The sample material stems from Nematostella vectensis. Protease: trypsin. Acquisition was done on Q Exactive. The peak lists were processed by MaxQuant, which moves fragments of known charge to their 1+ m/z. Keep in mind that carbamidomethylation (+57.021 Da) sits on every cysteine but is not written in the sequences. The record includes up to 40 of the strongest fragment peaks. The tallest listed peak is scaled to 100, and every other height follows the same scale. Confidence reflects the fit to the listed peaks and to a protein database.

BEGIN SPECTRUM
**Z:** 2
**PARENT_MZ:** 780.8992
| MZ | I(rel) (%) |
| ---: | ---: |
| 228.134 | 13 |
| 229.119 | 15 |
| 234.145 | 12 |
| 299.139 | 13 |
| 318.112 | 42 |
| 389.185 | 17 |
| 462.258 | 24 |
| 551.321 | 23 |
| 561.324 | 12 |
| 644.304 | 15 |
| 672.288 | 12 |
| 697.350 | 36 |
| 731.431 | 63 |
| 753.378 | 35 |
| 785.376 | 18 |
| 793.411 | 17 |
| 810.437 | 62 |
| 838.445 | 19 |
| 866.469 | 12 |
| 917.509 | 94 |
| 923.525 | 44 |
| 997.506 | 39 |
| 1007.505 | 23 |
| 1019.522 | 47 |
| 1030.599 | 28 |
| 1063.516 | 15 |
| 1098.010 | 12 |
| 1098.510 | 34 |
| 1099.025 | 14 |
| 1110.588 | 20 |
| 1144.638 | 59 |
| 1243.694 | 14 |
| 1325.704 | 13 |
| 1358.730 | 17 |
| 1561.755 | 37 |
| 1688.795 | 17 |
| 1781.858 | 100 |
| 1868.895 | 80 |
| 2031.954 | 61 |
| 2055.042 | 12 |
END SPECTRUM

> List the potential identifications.
MADVNLWGLVDVTK
Match confidence: 0.90

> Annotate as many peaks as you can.
y8 (917.51), y7 (731.43), y10 (1144.64), b3 (318.11), y9 (1030.60), y4 (462.26), y12 (1358.73), b6 (644.30), y11 (1243.69), y5 (561.32)